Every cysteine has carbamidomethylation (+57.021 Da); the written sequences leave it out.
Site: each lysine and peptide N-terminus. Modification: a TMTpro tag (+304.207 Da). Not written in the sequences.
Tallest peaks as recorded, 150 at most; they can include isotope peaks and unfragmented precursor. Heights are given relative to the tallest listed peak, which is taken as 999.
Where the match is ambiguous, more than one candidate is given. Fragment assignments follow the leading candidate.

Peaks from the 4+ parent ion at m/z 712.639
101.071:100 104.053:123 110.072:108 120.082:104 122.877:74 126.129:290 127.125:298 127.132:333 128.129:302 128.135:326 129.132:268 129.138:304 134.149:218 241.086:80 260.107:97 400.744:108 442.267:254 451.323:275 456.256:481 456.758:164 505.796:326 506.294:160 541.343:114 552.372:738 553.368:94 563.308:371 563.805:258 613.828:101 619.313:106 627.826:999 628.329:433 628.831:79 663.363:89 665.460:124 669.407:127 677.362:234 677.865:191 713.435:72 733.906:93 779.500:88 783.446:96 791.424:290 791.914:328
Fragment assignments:
451.323 y1+ +K
552.372 y2+ +T
665.460 y3+ +I
779.500 y4+ +N
541.343 b2+ +HV
669.407 b3+ +Q
783.446 b4+ +N
456.256 b5++ +Q
505.796 b6++ +V
563.308 b7++ +D
627.826 b8++ +E
677.362 b9++ +V
733.906 b10++ +I
791.424 b11++ +D
619.313 b8-NH3++
260.107 int MQ
101.071 immonium Q
104.053 immonium M
110.072 immonium H
126.129 reporter
127.125 reporter
127.132 reporter
128.129 reporter
128.135 reporter
129.132 reporter
129.138 reporter
134.149 reporter
456.758 b5++ isotope
506.294 b6++ isotope
563.805 b7++ isotope
628.329 b8++ isotope
628.831 b8++ 2nd isotope
677.865 b9++ isotope
Interpretation: HVQNQVDEVIDVMQENITK (99%)
Mods: only the fixed ones | Backbone bonds with an ion: 14 of 18 | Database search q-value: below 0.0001 | From protein: Vesicle-associated membrane protein 4 (Vamp4, O70480) | Residues: 55-73 | Organism: Mus musculus | Precursor neutral mass: 2846.527 Da | Residues the ladder does not order: H1-V2, V12-E15

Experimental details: The sample was prepared from Mus musculus. Experimental condition: material: medial prefrontal cortex. Enzyme used for proteolysis: trypsin. For these measurements the instrument was Orbitrap Fusion Lumos.